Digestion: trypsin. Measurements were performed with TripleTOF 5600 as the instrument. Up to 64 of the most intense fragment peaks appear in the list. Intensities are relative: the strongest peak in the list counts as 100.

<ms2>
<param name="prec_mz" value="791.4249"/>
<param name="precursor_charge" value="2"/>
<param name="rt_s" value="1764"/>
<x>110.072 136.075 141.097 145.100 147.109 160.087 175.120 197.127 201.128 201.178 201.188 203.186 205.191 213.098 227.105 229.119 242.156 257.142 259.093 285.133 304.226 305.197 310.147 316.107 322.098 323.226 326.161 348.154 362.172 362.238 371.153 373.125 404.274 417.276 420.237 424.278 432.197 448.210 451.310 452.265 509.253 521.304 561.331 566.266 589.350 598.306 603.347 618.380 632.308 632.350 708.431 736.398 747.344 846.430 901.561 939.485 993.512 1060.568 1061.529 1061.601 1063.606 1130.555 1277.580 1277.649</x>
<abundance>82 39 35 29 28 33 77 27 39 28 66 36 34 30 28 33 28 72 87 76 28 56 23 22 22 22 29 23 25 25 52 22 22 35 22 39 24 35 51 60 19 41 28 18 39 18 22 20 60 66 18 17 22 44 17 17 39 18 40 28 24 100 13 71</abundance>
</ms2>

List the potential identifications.
(itraq8)-FHFVDLAGSER
Match confidence: 99%

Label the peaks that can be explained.
immonium H = 110.07 | y_1 = 175.12 | FVD internal = 362.17 | a_1 = 424.28 | y_4 = 448.21 | b_2 = 589.35 | b_3 = 736.40 | y_8 = 846.43 | y_9 = 993.51 | b_6 = 1063.61 | y_10 = 1130.56

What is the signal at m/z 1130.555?
The peak at m/z 1130.555 is y_10: the last 10 residues (HFVDLAGSER), charge 1+.

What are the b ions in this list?
b2, b3 and b6.

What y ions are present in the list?
y1, y4, y8, y9 and y10.